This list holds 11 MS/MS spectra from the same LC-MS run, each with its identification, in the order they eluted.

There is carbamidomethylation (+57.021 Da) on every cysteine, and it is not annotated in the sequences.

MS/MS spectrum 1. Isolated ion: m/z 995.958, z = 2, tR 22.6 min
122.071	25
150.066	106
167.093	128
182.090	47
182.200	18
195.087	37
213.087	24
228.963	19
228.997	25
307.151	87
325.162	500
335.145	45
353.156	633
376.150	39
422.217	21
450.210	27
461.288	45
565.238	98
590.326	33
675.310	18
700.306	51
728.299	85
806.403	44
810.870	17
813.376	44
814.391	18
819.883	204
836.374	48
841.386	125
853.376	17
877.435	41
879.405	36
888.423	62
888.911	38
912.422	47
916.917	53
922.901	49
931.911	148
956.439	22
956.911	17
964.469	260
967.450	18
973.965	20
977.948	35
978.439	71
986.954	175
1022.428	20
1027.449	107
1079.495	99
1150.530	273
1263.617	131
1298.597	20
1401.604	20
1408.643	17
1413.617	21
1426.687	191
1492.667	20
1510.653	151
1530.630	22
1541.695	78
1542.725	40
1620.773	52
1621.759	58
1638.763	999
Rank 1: GTGHPDYIADSASEEASRK 0.99
Peak identities:
461.29  y4
590.33  y5
806.40  y7
877.44  y8
964.47  y9
1079.50  y10
1150.53  y11
1263.62  y12
1426.69  y13
1541.70  y14
1638.76  y15
819.88  y15^2+
888.42  y16^2+
916.92  y17^2+
967.45  y18^2+
353.16  b4
450.21  b5
565.24  b6
728.30  b7
841.39  b8
912.42  b9
1027.45  b10
1401.60  b14
1530.63  b15
922.90  b18^2+
810.87  y15-H2O^2+
879.41  y16-H2O^2+
335.15  b4-H2O
325.16  a4
422.22  a5
700.31  a7
986.95  parent-H2O^2+
167.09  int. GH-CO
195.09  int. GH
213.09  int. PD
376.15  int. PDY

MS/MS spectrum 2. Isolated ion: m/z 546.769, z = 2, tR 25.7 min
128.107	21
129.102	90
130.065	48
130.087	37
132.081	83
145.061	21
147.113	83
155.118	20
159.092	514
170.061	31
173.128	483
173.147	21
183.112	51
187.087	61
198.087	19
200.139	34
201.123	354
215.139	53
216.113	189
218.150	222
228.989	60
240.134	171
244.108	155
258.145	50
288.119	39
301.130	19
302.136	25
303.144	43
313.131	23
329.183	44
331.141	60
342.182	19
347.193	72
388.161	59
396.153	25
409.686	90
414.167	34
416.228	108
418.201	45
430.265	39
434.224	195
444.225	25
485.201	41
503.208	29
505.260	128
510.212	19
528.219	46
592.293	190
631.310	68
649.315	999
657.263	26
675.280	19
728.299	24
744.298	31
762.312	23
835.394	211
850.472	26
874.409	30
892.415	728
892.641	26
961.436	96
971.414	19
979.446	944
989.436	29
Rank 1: ISGWGSASEAK 0.99
Peak identities:
147.11  y1
218.15  y2
347.19  y3
434.22  y4
505.26  y5
592.29  y6
649.32  y7
835.39  y8
418.20  y8^2+
892.42  y9
979.45  y10
201.12  b2
258.15  b3
444.23  b4
129.10  y1-H2O
130.09  y1-NH3
200.14  y2-H2O
329.18  y3-H2O
631.31  y7-H2O
409.69  y8-NH3^2+
874.41  y9-H2O
961.44  y10-H2O
183.11  b2-H2O
240.13  b3-H2O
173.13  a2
416.23  a4
145.06  int. SG
216.11  int. GW-CO
244.11  int. GW
288.12  int. ASE
301.13  int. GWG
313.13  int. SGW-H2O
331.14  int. SGW
388.16  int. SGWG
159.09  imm W

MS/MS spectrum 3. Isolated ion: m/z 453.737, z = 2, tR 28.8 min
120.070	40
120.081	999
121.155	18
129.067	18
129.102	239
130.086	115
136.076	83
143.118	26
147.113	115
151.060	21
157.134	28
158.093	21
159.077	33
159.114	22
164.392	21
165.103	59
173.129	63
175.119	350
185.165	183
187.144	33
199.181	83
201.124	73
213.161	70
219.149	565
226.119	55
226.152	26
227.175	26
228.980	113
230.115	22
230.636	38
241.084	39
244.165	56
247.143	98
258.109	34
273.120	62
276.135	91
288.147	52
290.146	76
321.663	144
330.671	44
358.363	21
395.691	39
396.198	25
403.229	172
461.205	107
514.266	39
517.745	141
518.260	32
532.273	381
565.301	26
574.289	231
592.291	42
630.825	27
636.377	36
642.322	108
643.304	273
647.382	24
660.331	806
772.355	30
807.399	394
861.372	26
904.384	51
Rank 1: VFQELDR 0.99
Peak identities:
175.12  y1
290.15  y2
403.23  y3
532.27  y4
660.33  y5
330.67  y5^2+
807.40  y6
247.14  b2
158.09  y1-NH3
273.12  y2-NH3
514.27  y4-H2O
642.32  y5-H2O
643.30  y5-NH3
321.66  y5-H2O^2+
395.69  y6-NH3^2+
219.15  a2
230.12  int. QE-CO
258.11  int. QE
276.14  int. FQ
518.26  int. FQEL
120.08  imm F

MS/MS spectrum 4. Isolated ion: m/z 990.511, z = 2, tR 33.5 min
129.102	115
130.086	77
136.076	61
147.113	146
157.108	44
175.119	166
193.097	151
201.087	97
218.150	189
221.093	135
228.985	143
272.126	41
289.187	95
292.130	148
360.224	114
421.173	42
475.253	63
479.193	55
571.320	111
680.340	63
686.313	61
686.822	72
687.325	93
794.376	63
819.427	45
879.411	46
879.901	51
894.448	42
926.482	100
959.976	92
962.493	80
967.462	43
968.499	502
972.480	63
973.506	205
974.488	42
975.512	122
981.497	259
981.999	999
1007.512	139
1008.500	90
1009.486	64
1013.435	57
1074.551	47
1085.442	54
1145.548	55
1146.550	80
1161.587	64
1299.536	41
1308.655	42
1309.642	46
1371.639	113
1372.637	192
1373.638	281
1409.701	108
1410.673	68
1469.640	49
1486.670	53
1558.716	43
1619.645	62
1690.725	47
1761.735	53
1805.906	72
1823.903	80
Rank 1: RVISESFSTPSNTLSQAR 0.90
Peak identities:
175.12  y1
973.51  y9
1074.55  y10
1161.59  y11
1308.66  y12
1823.90  y17
819.43  b7
1007.51  b9
1805.91  b17
157.11  y1-H2O
894.45  b17-H2O^2+
981.50  parent-H2O^2+
982.00  parent-NH3^2+

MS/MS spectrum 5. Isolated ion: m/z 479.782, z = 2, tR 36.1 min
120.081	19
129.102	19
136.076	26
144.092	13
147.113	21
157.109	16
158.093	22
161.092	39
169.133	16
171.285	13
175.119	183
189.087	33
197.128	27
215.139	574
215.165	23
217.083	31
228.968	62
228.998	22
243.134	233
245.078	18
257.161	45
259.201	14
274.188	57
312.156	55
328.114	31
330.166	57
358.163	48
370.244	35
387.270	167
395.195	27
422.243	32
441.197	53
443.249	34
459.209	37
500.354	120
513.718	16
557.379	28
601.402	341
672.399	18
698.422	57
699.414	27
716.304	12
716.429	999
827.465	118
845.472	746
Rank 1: IEDTILVR 0.99
Peak identities:
175.12  y1
274.19  y2
387.27  y3
500.35  y4
601.40  y5
716.43  y6
845.47  y7
243.13  b2
358.16  b3
459.21  b4
157.11  y1-H2O
158.09  y1-NH3
257.16  y2-NH3
370.24  y3-NH3
698.42  y6-H2O
827.47  y7-H2O
441.20  b4-H2O
215.14  a2
330.17  a3
189.09  int. DT-CO
217.08  int. DT
245.08  int. ED
443.25  int. DTIL

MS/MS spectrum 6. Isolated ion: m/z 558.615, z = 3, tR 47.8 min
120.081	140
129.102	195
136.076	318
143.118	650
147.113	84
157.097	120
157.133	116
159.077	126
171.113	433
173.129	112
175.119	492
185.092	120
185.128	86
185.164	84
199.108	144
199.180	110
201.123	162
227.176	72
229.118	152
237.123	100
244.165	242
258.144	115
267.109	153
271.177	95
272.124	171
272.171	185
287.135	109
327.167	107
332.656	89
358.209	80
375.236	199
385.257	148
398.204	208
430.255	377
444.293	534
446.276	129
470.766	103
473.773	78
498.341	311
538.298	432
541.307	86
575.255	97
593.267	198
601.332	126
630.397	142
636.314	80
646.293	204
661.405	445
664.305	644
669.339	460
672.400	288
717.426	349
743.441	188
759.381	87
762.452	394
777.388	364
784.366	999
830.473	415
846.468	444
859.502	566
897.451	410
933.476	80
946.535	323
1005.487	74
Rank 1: EHPTQALIDMYTVR 0.99
Peak identities:
175.12  y1
375.24  y3
538.30  y4
669.34  y5
784.37  y6
897.45  y7
267.11  b2
593.27  b5
664.31  b6
332.66  b6^2+
777.39  b7
358.21  y3-NH3
575.26  b5-H2O
646.29  b6-H2O
759.38  b7-H2O
636.31  a6
327.17  int. PTQ
398.20  int. PTQA
136.08  imm Y
Apparently also in the isolation window: GISPTYIIPR [z=2] - b2 171.11, b3 258.14, y2 272.17, y3 385.26, y4 498.34, y5 661.41, y6 762.45, y7 859.50, y8 946.54

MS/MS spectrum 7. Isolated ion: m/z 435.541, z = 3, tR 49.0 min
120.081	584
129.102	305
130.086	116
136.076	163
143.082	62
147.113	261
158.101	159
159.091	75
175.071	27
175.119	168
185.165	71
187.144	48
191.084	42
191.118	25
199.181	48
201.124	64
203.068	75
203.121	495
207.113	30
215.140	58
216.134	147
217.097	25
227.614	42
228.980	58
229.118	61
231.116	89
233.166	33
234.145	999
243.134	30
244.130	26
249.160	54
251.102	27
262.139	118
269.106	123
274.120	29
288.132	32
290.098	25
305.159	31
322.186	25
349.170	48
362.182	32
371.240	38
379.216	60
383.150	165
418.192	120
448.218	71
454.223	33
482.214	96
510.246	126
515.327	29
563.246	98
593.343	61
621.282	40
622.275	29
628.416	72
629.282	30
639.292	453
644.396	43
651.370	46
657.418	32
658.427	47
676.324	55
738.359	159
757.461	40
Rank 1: MHNVFLDWDK 0.99
Peak identities:
147.11  y1
262.14  y2
448.22  y3
563.25  y4
676.32  y5
269.11  b2
383.15  b3
482.21  b4
629.28  b5
129.10  y1-H2O
130.09  y1-NH3
244.13  y2-H2O
510.25  y8-NH3^2+
454.22  a4
120.08  imm F
159.09  imm W

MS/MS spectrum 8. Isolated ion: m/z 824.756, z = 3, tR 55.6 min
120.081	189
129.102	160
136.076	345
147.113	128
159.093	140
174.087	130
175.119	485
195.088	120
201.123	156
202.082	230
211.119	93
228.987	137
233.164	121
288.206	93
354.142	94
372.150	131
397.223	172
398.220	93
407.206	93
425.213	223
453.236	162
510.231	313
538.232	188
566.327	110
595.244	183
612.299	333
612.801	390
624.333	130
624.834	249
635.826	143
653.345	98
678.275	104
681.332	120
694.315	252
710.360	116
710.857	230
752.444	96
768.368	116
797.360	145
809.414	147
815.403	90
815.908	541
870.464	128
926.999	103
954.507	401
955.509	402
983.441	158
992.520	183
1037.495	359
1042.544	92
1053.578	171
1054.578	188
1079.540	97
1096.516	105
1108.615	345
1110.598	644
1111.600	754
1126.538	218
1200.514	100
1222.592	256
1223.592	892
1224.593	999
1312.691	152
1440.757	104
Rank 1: NSSTVMIADIQGFPTDKLHEIR 0.90
Peak identities:
175.12  y1
288.21  y2
1108.62  y9
1312.69  y11
1440.76  y12
870.46  y15^2+
927.00  y16^2+
992.52  y17^2+
202.08  b2
372.15  b4-H2O
174.09  a2
120.08  imm F

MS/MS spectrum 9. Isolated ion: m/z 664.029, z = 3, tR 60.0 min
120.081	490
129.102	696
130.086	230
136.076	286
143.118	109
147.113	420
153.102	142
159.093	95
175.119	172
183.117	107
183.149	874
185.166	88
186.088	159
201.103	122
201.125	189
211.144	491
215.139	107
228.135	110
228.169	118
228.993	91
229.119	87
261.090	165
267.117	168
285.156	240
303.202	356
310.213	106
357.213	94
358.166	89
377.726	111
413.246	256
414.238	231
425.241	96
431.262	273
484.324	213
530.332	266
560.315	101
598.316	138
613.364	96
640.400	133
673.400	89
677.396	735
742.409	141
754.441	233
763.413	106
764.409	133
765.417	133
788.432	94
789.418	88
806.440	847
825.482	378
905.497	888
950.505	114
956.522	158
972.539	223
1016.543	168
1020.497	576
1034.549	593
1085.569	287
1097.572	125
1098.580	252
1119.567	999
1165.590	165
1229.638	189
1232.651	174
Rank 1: VKELGLNAMEVEFVQGVK 0.99
Peak identities:
147.11  y1
303.20  y3
431.26  y4
530.33  y5
677.40  y6
806.44  y7
905.50  y8
1034.55  y9
1165.59  y10
228.17  b2
357.21  b3
640.40  b6
754.44  b7
377.73  b7^2+
825.48  b8
413.25  b8^2+
956.52  b9
1085.57  b10
129.10  y1-H2O
130.09  y1-NH3
414.24  y4-NH3
788.43  y7-H2O
789.42  y7-NH3
1016.54  y9-H2O
211.14  b2-NH3
186.09  int. NA
201.13  int. EV-CO
228.14  int. LN
229.12  int. EV
261.09  int. ME
285.16  int. GLN
120.08  imm F

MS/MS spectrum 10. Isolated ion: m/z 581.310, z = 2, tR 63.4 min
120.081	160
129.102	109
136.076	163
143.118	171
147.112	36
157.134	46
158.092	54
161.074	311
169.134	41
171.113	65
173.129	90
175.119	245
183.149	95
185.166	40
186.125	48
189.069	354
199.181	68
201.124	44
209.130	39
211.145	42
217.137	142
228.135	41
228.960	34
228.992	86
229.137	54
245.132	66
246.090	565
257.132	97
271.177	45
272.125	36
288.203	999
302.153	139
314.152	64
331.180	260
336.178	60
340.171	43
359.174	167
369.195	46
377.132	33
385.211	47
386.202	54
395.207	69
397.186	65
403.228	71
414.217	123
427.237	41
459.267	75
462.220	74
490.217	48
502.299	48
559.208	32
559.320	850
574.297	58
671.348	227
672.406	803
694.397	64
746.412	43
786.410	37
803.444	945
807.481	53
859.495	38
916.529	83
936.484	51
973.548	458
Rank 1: GMGLMIGVDLR 0.99
Peak identities:
175.12  y1
288.20  y2
403.23  y3
502.30  y4
559.32  y5
672.41  y6
803.44  y7
916.53  y8
973.55  y9
189.07  b2
246.09  b3
359.17  b4
490.22  b5
158.09  y1-NH3
271.18  y2-NH3
386.20  y3-NH3
786.41  y7-NH3
161.07  a2
331.18  a4
462.22  a5
143.12  int. GL-CO
171.11  int. GL
217.14  int. LM-CO
245.13  int. LM
272.13  int. GVD
302.15  int. MGL
385.21  int. IGVD

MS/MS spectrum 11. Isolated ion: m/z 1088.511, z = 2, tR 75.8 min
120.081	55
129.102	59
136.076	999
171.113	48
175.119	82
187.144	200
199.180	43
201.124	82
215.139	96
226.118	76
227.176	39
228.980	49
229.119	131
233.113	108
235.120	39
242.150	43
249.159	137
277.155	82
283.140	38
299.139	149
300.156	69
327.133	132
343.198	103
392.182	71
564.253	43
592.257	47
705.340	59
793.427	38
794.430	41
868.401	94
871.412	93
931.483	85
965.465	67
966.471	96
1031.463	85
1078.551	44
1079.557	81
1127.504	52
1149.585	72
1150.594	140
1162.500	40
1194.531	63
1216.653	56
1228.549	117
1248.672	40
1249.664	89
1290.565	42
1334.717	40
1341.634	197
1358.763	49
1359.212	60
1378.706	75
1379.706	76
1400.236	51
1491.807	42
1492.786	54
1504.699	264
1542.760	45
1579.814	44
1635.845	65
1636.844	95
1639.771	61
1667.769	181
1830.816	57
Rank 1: TLQMYPHPMEIYYYLDV 0.99
Peak identities:
233.11  y2
215.14  b2
343.20  b3
871.41  b7
1228.55  b10
1341.63  b11
1504.70  b12
1667.77  b13
1830.82  b14
187.14  a2
1639.77  a13
201.12  int. LD-CO
229.12  int. LD
235.12  int. PH
242.15  int. LQ
249.16  int. IY-CO
277.16  int. IY
299.14  int. YY-CO
327.13  int. YY
392.18  int. YLD
592.26  int. PHPME
705.34  int. PHPMEI
136.08  imm Y

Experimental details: Sample details: organism: Metallosphaera javensis and Candidatus Micrarchaeota ARM-1; material: whole cells; treatment: co-culture with symbiont ARM-1. Enzyme: trypsin. Recorded with HCD fragmentation (instrument: Orbitrap Exploris 480).